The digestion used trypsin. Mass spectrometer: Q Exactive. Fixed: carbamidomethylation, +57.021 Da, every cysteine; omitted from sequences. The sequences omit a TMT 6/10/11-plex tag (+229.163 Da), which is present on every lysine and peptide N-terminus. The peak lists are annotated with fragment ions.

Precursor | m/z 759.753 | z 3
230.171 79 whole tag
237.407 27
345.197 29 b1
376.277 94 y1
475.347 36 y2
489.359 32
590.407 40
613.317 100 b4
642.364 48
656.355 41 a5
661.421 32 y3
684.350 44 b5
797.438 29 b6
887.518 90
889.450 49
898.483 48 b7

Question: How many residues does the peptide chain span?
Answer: Peptide length = 17 residues.

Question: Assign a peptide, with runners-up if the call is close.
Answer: DGPNALTPPPTTPQWVK - confident, 99%

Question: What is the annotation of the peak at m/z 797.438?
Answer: The ion b6 gives the peak at m/z 797.438; it corresponds to the first 6 residues (DGPNAL), charge 1+.